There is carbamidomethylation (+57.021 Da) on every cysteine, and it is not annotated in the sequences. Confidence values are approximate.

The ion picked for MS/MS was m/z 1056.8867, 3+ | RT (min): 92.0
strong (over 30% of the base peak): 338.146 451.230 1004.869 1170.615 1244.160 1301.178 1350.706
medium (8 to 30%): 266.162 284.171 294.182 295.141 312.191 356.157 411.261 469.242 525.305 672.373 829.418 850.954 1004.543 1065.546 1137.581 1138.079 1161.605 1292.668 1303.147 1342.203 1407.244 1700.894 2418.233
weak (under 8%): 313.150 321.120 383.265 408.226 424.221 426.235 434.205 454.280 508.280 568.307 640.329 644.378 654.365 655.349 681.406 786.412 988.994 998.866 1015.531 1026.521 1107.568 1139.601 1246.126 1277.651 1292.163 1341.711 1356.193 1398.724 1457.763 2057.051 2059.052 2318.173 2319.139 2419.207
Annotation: y(2) +HK = 284.171; y(4) +AV = 454.280; y(6) +VQ = 681.406; y(9) +SEE = 1026.521; y(10) +L = 1139.601; y(14) = 1700.894; y(14)²⁺ = 850.954; y(18)²⁺ = 1065.546; y(20)²⁺ +PI = 1170.615; y(21)²⁺ +F = 1244.160; y(22)²⁺ +N = 1301.178; y(23)²⁺ +V = 1350.706; y(24)²⁺ +I = 1407.244; y(25)²⁺ +T = 1457.763; b(3) +(+43.01)-NPT = 356.157; b(4) +I = 469.242; b(5) +V = 568.307; b(7) +NF = 829.418; b(17)²⁺ = 1015.531; y(2)-H2O = 266.162; y(20)-H2O²⁺ = 1161.605; y(22)-H2O²⁺ = 1292.163; y(22)-NH3²⁺ = 1292.668; y(23)-H2O²⁺ = 1341.711; y(23)-NH3²⁺ = 1342.203; y(24)-NH3²⁺ = 1398.724; b(3)-H2O = 338.146; b(4)-H2O = 451.230; internal PTI-H2O = 294.182; internal PTI = 312.191; internal PTIV = 411.261; internal PITN = 426.235; internal PTIVN = 525.305; internal PITNVD = 640.329; internal PTIVNF = 672.373
Peptide: (+43.01)-NPTIVNFPITNVDLREYLSEEVQAVHK
ID confidence: near certain, 99%
Modified residues: carbamylation on the N-terminus
Elemental formula: C141H222N38O45
Precursor error: +4.1 ppm
Explained intensity: 74%
Protein: Ubiquitin carboxyl-terminal hydrolase 39 (USP39, Q53GS9)
Location: 467-493

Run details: Origin (species): Homo sapiens. The sample: strain: U2OS; treatment: untreated; time: 0 h; extract: His10-SUMO-2 conjugate purification (denaturing). Protease used: trypsin. The technique used to fragment the peptides was HCD.